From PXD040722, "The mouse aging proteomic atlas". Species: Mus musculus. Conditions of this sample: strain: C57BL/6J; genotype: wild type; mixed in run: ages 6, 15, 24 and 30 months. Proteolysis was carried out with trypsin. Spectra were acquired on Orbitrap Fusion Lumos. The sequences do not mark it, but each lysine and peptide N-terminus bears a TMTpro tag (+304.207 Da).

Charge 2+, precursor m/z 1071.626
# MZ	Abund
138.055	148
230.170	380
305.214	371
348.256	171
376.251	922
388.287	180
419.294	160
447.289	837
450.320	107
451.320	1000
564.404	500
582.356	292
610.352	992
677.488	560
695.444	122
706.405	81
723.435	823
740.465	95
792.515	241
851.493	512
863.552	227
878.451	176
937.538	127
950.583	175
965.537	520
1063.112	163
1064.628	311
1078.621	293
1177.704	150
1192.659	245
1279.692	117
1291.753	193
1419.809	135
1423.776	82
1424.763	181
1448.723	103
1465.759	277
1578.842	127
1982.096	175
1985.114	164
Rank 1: AAYLQNLNSADLLK (99%)
Modifications: only the fixed ones; Calculated mass: 2141.2341 Da; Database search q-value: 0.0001; Species: Mus musculus
Fragment annotation: 305.214 = tag ion | 348.256 = a1 | 376.251 = b1 | 419.294 = a2 | 447.289 = b2 | 451.320 = y1 | 564.404 = y2 | 582.356 = a3 | 610.352 = b3 | 677.488 = y3 | 695.444 = a4 | 723.435 = b4 | 792.515 = y4 | 851.493 = b5 | 863.552 = y5 | 937.538 = a6 | 950.583 = y6 | 965.537 = b6 | 1063.112 = p-NH3^2 | 1064.628 = y7 | 1078.621 = b7 | 1177.704 = y8 | 1192.659 = b8 | 1279.692 = b9 | 1291.753 = y9 | 1419.809 = y10 | 1448.723 = b11-NH3 | 1465.759 = b11 | 1578.842 = b12